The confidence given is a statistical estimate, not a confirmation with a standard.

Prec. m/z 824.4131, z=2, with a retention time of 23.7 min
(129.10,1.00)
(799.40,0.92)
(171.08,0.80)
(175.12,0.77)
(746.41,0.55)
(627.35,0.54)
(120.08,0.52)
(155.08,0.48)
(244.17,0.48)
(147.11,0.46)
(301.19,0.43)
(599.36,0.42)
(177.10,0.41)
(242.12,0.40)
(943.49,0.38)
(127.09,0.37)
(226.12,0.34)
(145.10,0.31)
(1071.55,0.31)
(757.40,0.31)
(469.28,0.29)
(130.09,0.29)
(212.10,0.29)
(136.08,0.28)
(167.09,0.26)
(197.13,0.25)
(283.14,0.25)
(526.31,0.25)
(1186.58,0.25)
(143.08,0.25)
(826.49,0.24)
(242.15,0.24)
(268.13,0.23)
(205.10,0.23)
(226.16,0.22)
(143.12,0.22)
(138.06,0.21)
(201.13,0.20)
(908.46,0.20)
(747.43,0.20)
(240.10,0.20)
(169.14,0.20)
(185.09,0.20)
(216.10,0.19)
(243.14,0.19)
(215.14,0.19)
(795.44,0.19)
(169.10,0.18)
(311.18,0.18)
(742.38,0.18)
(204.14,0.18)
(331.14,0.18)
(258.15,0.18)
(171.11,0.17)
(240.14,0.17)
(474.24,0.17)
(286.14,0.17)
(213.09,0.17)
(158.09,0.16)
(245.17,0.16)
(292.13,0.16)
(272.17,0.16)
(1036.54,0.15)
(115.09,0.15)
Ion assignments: no assignments
Putative peptide: unassigned

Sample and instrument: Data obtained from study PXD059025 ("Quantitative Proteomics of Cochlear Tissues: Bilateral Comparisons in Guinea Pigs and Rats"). Species in the dataset: Rattus norvegicus and Cavia porcellus. Conditions of this sample: run type: fraction series; material: cochlea (whole tissue); health: healthy; extract: SDS-PAGE in-gel trypsin digest; fraction: gel slice 2. The proteins had been digested by trypsin. These are HCD spectra acquired on Q Exactive.